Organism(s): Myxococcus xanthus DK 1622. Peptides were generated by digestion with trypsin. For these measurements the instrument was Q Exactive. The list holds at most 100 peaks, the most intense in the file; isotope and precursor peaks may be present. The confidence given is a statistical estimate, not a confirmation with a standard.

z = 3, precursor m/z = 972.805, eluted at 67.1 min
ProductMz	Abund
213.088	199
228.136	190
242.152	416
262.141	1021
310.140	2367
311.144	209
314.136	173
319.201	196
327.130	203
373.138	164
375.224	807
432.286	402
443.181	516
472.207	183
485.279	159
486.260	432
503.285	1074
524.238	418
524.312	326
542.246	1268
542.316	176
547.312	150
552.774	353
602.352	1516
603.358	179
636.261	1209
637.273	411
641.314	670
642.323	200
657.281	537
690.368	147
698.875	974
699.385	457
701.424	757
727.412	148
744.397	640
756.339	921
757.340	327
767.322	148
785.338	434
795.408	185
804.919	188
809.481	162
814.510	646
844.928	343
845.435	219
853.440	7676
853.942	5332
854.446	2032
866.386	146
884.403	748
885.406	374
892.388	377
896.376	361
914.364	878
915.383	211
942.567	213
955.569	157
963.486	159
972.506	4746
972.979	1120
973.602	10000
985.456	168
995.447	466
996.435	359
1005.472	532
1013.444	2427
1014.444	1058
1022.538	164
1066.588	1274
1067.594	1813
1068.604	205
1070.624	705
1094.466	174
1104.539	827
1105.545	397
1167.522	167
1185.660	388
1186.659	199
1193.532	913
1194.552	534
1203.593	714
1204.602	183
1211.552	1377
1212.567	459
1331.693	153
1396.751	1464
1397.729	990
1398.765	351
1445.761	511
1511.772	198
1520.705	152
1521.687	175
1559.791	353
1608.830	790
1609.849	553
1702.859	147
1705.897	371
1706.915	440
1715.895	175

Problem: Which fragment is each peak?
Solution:
ion	m/z
internal PD	213.09
internal VQ	228.14
internal QL	242.15
y2	262.14
internal PPD	310.14
internal PPD iso1	311.14
internal PDT	314.14
internal DPN	327.13
internal DQE	373.14
y3	375.22
internal PDTE	443.18
internal EVDQ	472.21
y4-H2O	485.28
y4-NH3	486.26
y4	503.29
b5-H2O	524.24
b5	542.25
y5	602.35
y5 iso1	603.36
internal PPDPND	636.26
b6	641.31
b6 iso1	642.32
y12-NH3++	690.37
y12++	698.88
y6	701.42
b7	756.34
b7 iso1	757.34
y14++	804.92
y7	814.51
y15-NH3++	844.93
y15-NH3++ iso1	845.44
y15++	853.44
y15++ iso1	853.94
y15++ iso2	854.45
b8-H2O	866.39
b8	884.40
b8 iso1	885.41
y8	942.57
a9	985.46
b9-H2O	995.45
b9-NH3	996.44
b9	1013.44
b9 iso1	1014.44
y9	1070.62
y10	1185.66
y10 iso1	1186.66
b11-H2O	1193.53
b11	1211.55
y12	1396.75
y13	1511.77
b14	1520.71
y14	1608.83
y15	1705.90
y15 iso1	1706.92

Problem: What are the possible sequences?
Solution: VPDTEVDQEPTPPDPNDQQLVVQLDK (confidence 0.99)

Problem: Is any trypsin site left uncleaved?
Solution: Missed cleavages: none.